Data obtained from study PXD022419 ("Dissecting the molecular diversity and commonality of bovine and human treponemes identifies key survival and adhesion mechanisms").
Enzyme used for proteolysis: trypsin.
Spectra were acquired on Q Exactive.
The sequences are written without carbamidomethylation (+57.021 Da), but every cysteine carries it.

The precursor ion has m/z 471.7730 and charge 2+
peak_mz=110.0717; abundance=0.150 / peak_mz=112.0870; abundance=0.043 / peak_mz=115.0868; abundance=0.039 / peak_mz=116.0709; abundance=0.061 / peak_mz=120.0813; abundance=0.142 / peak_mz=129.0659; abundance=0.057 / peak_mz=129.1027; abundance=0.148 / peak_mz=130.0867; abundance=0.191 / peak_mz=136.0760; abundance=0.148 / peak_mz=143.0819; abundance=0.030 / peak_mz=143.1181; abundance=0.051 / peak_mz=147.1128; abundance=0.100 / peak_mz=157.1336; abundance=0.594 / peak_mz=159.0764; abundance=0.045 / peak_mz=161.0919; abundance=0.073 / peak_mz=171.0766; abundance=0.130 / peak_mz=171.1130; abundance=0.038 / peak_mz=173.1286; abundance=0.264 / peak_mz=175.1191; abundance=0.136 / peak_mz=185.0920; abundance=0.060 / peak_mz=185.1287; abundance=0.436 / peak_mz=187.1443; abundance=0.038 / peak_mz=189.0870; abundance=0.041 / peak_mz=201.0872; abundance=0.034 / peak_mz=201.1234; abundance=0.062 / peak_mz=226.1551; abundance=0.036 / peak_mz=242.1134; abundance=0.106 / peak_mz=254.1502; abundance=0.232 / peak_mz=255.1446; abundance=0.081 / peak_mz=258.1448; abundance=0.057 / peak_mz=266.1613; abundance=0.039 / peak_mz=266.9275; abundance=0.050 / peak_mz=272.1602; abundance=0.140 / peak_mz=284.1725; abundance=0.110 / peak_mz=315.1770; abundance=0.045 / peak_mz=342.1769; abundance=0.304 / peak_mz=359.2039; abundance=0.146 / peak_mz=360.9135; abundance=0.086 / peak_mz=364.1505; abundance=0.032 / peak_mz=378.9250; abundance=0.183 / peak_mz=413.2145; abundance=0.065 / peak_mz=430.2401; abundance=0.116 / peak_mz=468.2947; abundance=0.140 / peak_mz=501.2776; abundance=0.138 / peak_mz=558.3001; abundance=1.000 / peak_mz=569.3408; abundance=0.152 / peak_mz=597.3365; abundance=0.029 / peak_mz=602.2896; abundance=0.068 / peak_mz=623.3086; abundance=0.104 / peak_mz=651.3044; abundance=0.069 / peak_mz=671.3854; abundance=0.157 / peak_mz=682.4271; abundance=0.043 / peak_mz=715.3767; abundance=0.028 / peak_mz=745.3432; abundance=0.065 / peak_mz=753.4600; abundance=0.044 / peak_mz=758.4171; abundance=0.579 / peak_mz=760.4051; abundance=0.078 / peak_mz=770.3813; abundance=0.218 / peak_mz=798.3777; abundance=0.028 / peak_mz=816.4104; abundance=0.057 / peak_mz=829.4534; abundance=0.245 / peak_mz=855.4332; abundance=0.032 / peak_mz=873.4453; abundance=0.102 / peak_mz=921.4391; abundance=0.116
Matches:
* IASLGAAPSR, probability 99%
Chemical formula: C40H71N13O13 | Mass error: +2.1 ppm | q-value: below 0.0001 | Order not fixed by the main ion series: P8-S9
Interpreted peaks:
112.0870  immonium R-NH3
115.0868  internal AA-CO
129.0659  internal GA
143.0819  internal AA
143.1181  internal LG-CO
157.1336  a2
159.0764  internal AS
171.1130  internal LG
173.1286  internal SL-CO
175.1191  y1
185.0920  internal PS
185.1287  b2
201.1234  internal SL
254.1502  b3-H2O
258.1448  internal SLG
272.1602  b3
342.1769  y3-NH3
359.2039  y3
413.2145  y4-NH3
430.2401  y4
501.2776  y5
558.3001  y6
671.3854  y7
758.4171  y8
829.4534  y9